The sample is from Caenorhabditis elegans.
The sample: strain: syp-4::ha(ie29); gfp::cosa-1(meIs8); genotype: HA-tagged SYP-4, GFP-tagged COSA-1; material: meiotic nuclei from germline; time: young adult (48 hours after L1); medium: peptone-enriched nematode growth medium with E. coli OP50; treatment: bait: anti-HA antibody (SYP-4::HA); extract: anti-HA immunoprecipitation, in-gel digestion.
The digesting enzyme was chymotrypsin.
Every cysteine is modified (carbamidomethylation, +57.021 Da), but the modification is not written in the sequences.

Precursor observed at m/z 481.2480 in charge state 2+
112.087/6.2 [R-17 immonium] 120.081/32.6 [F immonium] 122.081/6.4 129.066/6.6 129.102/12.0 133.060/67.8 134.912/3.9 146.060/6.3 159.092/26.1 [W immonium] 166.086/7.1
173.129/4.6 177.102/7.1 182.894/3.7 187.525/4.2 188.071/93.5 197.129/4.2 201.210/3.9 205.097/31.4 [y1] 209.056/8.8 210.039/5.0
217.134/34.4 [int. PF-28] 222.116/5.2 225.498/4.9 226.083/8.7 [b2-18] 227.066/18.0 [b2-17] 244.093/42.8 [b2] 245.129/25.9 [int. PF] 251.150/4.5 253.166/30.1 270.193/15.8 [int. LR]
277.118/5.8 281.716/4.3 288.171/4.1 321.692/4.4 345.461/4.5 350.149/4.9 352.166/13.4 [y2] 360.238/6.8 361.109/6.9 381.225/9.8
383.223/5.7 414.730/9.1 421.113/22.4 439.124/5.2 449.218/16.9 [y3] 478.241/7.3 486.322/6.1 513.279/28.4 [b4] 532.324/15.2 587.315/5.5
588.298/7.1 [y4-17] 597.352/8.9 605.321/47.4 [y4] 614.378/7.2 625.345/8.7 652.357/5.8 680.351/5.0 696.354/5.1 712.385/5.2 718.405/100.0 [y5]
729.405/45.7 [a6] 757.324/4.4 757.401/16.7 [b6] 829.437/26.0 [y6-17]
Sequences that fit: {"DQLRPFW": "99%"}
Molecular formula: C46H64N12O11
Theoretical neutral mass: 960.4818 Da
Precursor mass error: -0.3 ppm
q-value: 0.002
Order not fixed by the main ion series: D1-Q2